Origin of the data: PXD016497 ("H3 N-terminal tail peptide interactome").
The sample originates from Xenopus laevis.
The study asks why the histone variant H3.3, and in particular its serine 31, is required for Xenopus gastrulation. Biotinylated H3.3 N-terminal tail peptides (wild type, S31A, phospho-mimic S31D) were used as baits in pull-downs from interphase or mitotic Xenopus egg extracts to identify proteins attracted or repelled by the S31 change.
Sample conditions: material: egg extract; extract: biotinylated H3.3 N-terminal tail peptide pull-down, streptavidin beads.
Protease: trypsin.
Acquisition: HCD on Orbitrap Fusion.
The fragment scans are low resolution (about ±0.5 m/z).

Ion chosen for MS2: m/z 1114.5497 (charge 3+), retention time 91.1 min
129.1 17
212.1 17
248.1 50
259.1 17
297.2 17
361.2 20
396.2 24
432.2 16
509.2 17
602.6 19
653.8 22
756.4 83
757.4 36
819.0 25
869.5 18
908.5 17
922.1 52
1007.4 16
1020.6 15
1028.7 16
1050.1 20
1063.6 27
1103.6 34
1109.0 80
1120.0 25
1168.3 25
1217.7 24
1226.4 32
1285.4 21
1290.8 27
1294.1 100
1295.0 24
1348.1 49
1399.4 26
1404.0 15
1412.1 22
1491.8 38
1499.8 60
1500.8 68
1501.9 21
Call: SGNFNKDEDSETFSFHPSVISFLPGGLAITK
Match probability: 0.99
Modified residues: none; Molecular formula: C151H225N37O49; Theoretical neutral mass: 3340.6252 Da; Backbone bonds with an ion: 16 of 30; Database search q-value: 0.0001; Order not shown by the fragments: S1-N3, F4-N5, D7-D9, S10-F15, P17-V19, P24-G25, T30-K31
Interpreted peaks: [(129.1, "y1-H2O"), (248.1, "y2"), (259.1, "b3"), (361.2, "y3"), (432.2, "y4"), (509.2, "y10²⁺"), (602.6, "y6"), (756.4, "y8"), (757.4, "y8 M+1"), (819.0, "y16²⁺"), (869.5, "y9"), (922.1, "b16²⁺"), (1007.4, "b9"), (1028.7, "y28³⁺"), (1063.6, "b19²⁺"), (1103.6, "y11"), (1120.0, "b20²⁺"), (1168.3, "y22²⁺"), (1294.1, "b23²⁺"), (1348.1, "y25²⁺"), (1399.4, "b26²⁺"), (1412.1, "y26²⁺"), (1499.8, "y15"), (1500.8, "y15 M+1")]